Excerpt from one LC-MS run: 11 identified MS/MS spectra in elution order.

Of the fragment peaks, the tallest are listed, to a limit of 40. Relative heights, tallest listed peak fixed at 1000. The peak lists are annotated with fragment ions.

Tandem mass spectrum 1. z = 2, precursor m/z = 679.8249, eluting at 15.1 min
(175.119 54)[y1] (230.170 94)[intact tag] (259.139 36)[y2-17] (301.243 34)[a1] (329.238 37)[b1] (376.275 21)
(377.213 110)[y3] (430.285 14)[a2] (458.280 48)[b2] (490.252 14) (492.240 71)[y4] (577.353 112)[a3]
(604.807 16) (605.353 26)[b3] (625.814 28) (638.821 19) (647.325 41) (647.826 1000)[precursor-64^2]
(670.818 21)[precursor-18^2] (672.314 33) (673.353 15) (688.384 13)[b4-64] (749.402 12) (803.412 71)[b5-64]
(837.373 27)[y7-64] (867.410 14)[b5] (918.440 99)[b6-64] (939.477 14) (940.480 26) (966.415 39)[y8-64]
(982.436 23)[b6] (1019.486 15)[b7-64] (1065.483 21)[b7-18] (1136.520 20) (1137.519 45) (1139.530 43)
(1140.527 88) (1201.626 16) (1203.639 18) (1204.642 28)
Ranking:
  (+229.16)-VEFM(+15.99)DDTTR	firm, 99%
Explained intensity: 80%
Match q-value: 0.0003

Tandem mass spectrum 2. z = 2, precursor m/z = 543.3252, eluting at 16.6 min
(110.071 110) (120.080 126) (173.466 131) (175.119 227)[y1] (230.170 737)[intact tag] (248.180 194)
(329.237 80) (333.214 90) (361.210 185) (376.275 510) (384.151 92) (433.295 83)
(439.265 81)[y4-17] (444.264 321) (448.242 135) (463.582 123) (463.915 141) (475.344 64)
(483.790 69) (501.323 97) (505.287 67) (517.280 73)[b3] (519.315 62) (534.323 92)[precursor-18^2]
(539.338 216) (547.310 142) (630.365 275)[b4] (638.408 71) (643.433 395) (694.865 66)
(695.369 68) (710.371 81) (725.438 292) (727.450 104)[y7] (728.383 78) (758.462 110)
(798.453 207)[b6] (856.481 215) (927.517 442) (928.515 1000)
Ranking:
  (+229.16)-ESALPAIR	good, 90%
Explained intensity: 23%
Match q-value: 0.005

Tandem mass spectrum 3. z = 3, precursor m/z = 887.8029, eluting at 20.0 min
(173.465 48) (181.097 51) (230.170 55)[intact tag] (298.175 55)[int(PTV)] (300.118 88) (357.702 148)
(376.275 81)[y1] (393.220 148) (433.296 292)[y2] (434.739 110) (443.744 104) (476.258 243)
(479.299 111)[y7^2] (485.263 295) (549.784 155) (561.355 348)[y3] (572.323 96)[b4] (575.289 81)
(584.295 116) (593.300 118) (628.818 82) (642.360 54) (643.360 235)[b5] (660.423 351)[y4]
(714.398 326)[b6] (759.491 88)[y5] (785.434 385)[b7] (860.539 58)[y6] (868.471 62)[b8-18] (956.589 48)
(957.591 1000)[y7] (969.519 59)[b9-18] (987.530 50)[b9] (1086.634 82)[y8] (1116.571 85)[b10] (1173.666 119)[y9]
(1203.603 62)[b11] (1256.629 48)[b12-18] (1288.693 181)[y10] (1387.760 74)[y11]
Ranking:
  (+229.16)-EAAAAAATTESAVDSEPTVVQGK(+229.16)	firm, 99%
Explained intensity: 70%
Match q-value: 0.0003

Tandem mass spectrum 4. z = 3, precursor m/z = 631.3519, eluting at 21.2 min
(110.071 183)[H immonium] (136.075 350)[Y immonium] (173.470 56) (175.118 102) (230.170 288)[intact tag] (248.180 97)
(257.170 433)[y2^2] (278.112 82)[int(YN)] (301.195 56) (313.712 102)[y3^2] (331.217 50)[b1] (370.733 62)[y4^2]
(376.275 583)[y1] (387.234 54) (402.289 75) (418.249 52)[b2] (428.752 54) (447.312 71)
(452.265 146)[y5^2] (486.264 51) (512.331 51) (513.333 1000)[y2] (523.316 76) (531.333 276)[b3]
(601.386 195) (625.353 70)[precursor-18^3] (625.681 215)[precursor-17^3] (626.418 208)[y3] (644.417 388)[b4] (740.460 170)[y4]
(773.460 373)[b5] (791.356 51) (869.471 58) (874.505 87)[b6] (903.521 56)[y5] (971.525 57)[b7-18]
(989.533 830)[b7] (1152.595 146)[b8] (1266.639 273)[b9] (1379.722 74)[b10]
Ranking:
  (+229.16)-TSLLETDYNIHK(+229.16)	firm, 99%
Explained intensity: 86%
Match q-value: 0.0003

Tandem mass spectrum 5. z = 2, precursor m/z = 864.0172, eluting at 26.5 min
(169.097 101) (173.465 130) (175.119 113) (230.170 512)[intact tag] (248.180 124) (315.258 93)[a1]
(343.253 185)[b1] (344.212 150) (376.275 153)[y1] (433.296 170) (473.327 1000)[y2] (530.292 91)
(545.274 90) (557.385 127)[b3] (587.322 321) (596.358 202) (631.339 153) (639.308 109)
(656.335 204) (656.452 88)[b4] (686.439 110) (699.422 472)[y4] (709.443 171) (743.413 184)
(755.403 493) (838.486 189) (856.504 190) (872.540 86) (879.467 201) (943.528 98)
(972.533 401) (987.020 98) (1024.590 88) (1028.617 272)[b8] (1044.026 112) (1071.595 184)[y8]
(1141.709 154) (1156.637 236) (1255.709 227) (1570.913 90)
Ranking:
  (+229.16)-LLTVGISDPEPK(+229.16)	firm, 99%
Explained intensity: 38%
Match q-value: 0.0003
Another precursor seems to contribute: (+229.16)-NWTIIDVPPGTER, charge 2, m/z 863.97; its peaks: 175.119 y1, 530.292 b2, 631.339 b3, 656.335 y6, 755.403 y7, 972.533 b6

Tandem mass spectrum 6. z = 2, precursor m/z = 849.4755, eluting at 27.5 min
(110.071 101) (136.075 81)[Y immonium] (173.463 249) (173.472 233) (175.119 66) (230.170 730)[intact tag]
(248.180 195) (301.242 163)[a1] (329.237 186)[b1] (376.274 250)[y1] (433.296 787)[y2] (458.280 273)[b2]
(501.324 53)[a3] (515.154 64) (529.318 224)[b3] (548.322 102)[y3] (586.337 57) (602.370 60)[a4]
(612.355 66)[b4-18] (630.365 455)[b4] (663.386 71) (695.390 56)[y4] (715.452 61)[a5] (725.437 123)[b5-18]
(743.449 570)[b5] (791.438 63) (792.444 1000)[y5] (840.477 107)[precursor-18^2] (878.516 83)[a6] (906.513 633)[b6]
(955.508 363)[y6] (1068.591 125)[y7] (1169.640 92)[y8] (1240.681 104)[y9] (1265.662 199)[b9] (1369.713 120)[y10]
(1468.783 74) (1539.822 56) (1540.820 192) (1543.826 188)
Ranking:
  (+229.16)-VEATLYPFDGK(+229.16)	firm, 99%
Explained intensity: 81%
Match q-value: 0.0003

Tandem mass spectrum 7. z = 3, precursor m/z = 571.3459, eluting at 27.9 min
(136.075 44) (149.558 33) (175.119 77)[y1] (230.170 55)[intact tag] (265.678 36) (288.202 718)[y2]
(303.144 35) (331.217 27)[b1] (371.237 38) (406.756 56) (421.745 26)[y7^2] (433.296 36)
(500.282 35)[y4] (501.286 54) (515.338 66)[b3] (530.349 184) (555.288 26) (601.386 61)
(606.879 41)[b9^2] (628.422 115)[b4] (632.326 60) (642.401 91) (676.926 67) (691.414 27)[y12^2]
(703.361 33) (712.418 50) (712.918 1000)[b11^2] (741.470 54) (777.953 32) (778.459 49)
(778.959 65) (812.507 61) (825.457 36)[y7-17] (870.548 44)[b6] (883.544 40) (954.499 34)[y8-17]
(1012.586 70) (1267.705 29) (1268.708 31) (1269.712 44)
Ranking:
  (+229.16)-TLALLESVRPDIR	firm, 99%
Explained intensity: 63%
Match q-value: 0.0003

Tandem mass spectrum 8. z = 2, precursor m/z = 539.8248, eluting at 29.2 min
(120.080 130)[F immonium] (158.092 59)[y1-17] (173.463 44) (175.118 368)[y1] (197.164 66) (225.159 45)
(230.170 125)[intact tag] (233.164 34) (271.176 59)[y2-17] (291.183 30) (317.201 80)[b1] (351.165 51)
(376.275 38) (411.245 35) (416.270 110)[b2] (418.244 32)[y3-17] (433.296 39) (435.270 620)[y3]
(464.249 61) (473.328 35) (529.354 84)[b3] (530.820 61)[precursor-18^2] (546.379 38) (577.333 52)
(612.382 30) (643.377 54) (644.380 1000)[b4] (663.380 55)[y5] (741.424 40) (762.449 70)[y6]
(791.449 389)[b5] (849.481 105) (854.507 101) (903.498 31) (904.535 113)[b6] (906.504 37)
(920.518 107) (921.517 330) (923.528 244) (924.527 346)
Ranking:
  (+229.16)-SVIDFLR	firm, 99%
Explained intensity: 63%
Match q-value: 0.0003

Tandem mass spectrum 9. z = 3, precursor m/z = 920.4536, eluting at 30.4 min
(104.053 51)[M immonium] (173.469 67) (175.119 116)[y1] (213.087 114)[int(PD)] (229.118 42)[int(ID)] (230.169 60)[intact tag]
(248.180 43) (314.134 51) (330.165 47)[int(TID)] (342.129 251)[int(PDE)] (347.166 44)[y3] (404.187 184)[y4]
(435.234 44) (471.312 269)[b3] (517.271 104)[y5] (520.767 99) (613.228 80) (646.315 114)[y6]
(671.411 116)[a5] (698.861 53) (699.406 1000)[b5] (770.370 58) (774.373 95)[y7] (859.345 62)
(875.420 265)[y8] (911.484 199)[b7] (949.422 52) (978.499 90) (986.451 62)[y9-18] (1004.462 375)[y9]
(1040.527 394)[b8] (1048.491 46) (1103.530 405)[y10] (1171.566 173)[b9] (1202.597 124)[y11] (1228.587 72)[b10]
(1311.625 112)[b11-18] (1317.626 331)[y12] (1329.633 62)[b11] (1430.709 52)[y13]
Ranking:
  (+229.16)-LGAPMPDEMGTIDVVETQEIGGDR	firm, 99%
Explained intensity: 88%
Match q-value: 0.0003

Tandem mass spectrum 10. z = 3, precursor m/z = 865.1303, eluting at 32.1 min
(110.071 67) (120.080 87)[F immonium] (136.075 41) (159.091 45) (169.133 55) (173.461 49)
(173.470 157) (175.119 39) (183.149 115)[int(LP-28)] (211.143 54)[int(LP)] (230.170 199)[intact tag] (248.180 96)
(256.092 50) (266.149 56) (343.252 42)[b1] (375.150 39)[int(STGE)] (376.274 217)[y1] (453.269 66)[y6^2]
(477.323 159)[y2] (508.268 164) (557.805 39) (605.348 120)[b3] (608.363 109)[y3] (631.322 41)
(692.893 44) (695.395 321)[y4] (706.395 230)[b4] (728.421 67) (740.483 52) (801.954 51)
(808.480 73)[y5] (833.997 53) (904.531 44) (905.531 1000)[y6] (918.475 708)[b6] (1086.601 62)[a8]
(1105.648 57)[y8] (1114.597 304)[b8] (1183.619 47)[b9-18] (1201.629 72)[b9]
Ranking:
  (+229.16)-IFDTPDPVSTGESLPISMTK(+229.16)	firm, 99%
Explained intensity: 77%
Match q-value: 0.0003

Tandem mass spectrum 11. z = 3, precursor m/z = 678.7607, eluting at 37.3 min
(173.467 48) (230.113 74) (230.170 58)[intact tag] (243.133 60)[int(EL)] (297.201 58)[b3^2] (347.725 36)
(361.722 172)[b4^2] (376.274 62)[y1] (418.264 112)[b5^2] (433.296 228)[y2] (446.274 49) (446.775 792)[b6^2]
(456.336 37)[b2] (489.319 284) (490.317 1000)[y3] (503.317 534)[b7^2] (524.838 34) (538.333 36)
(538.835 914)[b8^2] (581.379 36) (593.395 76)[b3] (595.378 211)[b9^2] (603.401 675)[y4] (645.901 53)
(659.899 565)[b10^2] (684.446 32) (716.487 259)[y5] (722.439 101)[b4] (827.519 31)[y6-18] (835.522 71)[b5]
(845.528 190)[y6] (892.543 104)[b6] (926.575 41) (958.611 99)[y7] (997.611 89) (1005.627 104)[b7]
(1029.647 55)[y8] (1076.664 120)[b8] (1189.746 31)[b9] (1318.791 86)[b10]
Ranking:
  (+229.16)-LLHELGLALEIIGGK(+229.16)	firm, 99%
Explained intensity: 89%
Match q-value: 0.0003

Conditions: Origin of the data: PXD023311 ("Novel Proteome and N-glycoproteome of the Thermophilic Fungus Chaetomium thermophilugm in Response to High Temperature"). The sample was taken from Thermochaetoides thermophila. Recorded for this sample: strain: CGMCC 3.17990; material: mycelium; medium: CCM medium; time: 3 days growth; temperature: 30, 50 and 55 °C mixed in one TMT set; fraction: 4. The proteins underwent trypsin digestion. The fragmentation method was HCD, and the measurements were made on Q Exactive Plus.